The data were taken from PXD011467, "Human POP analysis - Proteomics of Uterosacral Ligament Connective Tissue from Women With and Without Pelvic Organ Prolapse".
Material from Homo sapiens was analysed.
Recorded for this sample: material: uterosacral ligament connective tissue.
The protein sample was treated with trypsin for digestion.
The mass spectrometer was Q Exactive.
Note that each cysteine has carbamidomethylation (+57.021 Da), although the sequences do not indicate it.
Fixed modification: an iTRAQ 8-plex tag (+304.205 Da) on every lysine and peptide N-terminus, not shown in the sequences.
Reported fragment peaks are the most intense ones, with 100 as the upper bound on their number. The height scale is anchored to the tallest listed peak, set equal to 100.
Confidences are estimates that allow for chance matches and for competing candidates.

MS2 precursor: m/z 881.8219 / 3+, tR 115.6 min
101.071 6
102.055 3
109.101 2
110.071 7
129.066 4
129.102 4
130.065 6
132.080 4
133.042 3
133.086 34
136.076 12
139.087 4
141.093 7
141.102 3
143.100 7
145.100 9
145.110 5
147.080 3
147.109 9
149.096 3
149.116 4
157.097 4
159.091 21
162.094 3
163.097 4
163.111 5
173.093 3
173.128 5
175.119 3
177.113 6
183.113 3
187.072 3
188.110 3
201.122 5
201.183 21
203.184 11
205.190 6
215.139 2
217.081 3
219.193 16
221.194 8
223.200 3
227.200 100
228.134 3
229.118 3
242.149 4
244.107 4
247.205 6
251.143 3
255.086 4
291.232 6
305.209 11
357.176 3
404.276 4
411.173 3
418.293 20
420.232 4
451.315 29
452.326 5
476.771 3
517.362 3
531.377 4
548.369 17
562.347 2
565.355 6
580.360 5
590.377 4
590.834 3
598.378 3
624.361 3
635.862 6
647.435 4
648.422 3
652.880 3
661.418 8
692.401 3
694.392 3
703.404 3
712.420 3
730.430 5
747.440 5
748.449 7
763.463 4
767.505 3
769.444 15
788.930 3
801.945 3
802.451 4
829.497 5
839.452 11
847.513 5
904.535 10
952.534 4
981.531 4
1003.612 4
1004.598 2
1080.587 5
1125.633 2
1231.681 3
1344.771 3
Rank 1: LTAASVGVQGSGWGWLGFNK
Certainty: high, 99%
Other possibilities: -
Theoretical neutral mass: 2642.4430 Da
Cleavages seen: 12 of 19
From protein: Superoxide dismutase [Mn], mitochondrial (SOD2, P04179)
Protein positions: 135-154
Ion assignments: 101.071 (imm Q) | 159.091 (imm W) | 305.209 (whole tag) | 418.293 (b1) | 451.315 (y1) | 565.355 (y2) | 590.377 (b3) | 661.418 (b4) | 712.420 (y3) | 730.430 (b5-H2O) | 748.449 (b5) | 769.444 (y4) | 829.497 (b6-H2O) | 847.513 (b6) | 904.535 (b7) | 1003.612 (b8) | 1125.633 (y7)